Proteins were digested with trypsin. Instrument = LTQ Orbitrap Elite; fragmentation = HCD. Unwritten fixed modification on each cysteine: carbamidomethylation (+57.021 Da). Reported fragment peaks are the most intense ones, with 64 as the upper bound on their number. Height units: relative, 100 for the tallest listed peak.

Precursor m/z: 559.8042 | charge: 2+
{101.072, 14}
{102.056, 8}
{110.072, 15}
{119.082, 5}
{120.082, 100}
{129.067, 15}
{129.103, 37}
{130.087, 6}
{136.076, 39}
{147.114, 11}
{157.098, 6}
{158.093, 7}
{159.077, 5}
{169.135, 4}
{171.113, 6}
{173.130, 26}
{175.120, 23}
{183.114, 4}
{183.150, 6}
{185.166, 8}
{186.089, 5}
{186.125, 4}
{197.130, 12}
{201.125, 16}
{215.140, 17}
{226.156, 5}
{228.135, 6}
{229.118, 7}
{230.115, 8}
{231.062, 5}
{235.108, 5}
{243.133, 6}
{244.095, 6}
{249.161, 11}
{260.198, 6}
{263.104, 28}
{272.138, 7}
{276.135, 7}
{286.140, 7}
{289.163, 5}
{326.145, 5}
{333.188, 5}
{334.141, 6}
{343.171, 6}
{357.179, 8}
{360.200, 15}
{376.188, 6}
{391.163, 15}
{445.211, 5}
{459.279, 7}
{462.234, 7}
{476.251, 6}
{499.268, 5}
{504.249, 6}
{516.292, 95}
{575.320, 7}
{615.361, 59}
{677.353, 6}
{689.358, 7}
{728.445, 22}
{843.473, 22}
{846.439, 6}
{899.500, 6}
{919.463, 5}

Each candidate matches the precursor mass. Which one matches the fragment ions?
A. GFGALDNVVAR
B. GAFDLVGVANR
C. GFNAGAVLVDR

The answer is B, GAFDLVGVANR. Count of matched b and y ions: 1 for A, 11 for B and 1 for C.

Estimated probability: 99%
Ions assigned:
m/z 175.120: y1
m/z 289.163: y2
m/z 360.200: y3
m/z 516.292: y5
m/z 615.361: y6
m/z 728.445: y7
m/z 843.473: y8
m/z 129.067: b2
m/z 276.135: b3
m/z 391.163: b4
m/z 504.249: b5
m/z 158.093: y1-NH3
m/z 272.138: y2-NH3
m/z 343.171: y3-NH3
m/z 499.268: y5-NH3
m/z 101.072: a2
m/z 476.251: a5
m/z 171.113: int. VA
m/z 186.089: int. AN
m/z 201.125: int. DL-CO
m/z 228.135: int. GVA
m/z 229.118: int. DL
m/z 235.108: int. FD-CO
m/z 263.104: int. FD
m/z 334.141: int. AFD
m/z 376.188: int. FDL
m/z 120.082: imm(F)
Probably co-isolated: GVENYNVPLNIEASR (3+, m/z 558.96): b2 157.098, b3 286.140, y3 333.188, y4 462.234, y5 575.320, y6 689.358, y8 899.500